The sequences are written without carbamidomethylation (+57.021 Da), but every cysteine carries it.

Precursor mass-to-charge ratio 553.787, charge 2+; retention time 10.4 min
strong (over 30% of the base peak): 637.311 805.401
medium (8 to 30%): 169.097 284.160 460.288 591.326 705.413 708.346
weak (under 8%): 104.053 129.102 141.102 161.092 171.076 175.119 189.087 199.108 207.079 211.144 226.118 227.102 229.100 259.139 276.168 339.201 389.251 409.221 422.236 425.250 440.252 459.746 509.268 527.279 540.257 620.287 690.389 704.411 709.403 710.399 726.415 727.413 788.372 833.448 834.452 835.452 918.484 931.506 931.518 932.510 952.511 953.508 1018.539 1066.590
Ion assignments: 805.401 [y7] | 637.311 [y5] | 708.346 [y6] | 284.160 [b3-H2O] | 169.097 [internal PA] | 189.087 [b2] | 141.102 [internal PA-CO] | 171.076 [b2-H2O] | 918.484 [y8] | 175.119 [y1] | 161.092 [a2] | 620.287 [y5-NH3] | 409.221 [y3] | 540.257 [y4] | 788.372 [y7-NH3] | 459.746 [y8 2+] | 211.144 [internal LP] | 104.053 [Imm-M] | 229.100 [internal PM]
Call: TSLPAPMFSR
Confidence in the match: secure
Elemental formula: C49H79N13O14S
Monoisotopic mass: 1105.5590 Da
Intensity explained: 70%
Cleavages seen: 7 of 9

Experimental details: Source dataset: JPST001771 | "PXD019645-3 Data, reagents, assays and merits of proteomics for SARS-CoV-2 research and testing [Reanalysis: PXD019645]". The study provides deep proteomes of cell line models used in SARS-CoV-2 research (Calu-3, Caco-2, ACE2-transfected A549, Vero E6) and follows proteome changes upon SARS-CoV-2 infection of Vero E6 cells. It also builds spectral libraries for DIA and PRM assays of viral proteins. Enzymatic digestion was performed using trypsin. Analysis was carried out on Orbitrap Fusion Lumos.